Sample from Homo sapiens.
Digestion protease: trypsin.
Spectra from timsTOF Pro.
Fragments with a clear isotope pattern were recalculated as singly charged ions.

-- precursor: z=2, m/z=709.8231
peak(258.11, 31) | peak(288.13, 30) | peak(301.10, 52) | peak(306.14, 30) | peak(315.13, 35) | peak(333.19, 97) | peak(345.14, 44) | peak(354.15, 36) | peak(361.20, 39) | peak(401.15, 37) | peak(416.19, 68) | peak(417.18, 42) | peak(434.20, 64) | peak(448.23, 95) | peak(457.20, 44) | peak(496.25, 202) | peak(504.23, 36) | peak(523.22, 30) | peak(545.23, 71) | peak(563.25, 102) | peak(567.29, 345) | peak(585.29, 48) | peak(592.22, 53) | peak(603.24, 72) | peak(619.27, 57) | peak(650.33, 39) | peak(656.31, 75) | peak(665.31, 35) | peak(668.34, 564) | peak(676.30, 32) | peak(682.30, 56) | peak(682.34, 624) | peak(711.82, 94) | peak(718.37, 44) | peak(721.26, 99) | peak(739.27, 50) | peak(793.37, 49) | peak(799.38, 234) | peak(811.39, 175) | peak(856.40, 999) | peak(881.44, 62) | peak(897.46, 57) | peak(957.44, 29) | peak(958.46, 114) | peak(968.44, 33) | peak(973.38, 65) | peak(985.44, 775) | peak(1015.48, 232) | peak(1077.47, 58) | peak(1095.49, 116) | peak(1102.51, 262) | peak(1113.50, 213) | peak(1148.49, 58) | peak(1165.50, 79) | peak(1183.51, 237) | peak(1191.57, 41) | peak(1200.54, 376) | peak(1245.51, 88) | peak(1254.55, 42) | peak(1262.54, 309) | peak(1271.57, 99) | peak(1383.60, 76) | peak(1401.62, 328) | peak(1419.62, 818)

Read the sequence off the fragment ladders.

Charge 2+ and m/z 709.8231 put the neutral mass of the precursor at 1417.632 Da.

y ions in order from the C-terminus, measured from water plus a proton (19.018):
y? 333.19: +314.17 = a gap, perhaps K + W
y? 496.25: +163.06 = Y
y? 567.29: +71.04 = A
y? 668.34: +101.05 = T
y? 799.38: +131.04 = M
y? 856.40: +57.02 = G
y? 985.44: +129.04 = perhaps E
y? 1113.50: +128.06 = Q
y? 1200.54: +87.04 = S
y? 1271.57: +71.03 = A
Mass difference, last y ion to MH+: 147.07 = F

Stepping through the b ions from the N-terminus, beginning from a proton (1.007):
b? 306.14: +305.13 = residues left unassigned
b? 434.20: +128.06 = Q
b? 563.25: +129.05 = perhaps E

Sequence with mass gaps: FASQ{129.05}GMTAY{314.17}.

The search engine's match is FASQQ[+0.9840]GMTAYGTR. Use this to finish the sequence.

129.05: Q[+0.9840], 129.043 by calculation
314.17: GTR, 314.170 by calculation
Its calculated mass is 1417.630 Da, and the precursor gives 1417.632.

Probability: 0.99
Explained peaks: {"b3-H2O": 288.13, "b3": 306.14, "int. QQ[+0.9840]G": 315.13, "y3": 333.19, "int. SQQ[+0.9840]": 345.14, "b4-H2O": 416.19, "b4-NH3": 417.18, "b4": 434.20, "y4": 496.25, "b5-H2O": 545.23, "b5": 563.25, "y5": 567.29, "b6-NH3": 603.24, "y6-H2O": 650.33, "y6": 668.34, "y7": 799.38, "y8": 856.40, "y9": 985.44, "y10-H2O": 1095.49, "y10": 1113.50, "y11-NH3": 1183.51, "y11": 1200.54, "y12-NH3": 1254.55, "y12": 1271.57}